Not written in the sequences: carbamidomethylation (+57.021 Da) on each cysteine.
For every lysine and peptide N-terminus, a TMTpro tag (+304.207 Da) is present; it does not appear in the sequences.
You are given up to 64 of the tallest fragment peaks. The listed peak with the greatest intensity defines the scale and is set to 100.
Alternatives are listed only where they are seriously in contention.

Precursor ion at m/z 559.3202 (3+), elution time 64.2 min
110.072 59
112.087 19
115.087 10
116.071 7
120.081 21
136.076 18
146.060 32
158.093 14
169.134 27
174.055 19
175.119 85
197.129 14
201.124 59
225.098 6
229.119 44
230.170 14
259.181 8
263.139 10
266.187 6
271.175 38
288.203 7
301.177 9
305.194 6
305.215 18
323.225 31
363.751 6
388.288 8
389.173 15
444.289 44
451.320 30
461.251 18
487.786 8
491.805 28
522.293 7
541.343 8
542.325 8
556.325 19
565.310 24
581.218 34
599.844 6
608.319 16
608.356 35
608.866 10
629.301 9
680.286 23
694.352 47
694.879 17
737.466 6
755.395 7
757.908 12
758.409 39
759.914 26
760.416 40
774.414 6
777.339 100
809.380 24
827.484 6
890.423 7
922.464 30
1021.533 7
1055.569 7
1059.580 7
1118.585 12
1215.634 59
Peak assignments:
  175.119 y1 +R
  288.203 y2 +I
  565.310 y4 +SW(kyn)
  694.352 y5 +E
  809.380 y6 +D
  922.464 y7 +L
  1021.533 y8 +V
  1118.585 y9 +P
  1215.634 y10 +P
  608.319 y10 2+
  491.805 b6 2+
  556.325 b7 2+ +E
  599.844 b8 2+ +S
  694.879 b9 2+ +W(kyn)
  158.093 y1-NH3
  271.175 y2-NH3
  461.251 y3-NH3
  541.343 b2-NH3
  737.466 b4-NH3
  522.293 PPVLD internal
  112.087 imm R-NH3
  305.215 tag ion
Leading candidate: RPPVLDESW(kyn)IR
Match confidence: fairly confident, 90%
Other contenders: none found
Chemical formula: C69[13C]7H123N19[15N]2O21; Calculated mass: 1674.9378 Da; Cleavages seen: 10 of 10; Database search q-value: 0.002; Species: Homo sapiens; Neutral mass: 1674.939 Da

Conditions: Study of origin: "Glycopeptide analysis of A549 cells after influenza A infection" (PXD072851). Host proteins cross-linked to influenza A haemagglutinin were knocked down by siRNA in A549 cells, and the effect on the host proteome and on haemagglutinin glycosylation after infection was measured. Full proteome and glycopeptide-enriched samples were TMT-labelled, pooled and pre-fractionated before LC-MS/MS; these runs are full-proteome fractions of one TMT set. For digestion, trypsin was used. Fragment ions were generated by HCD.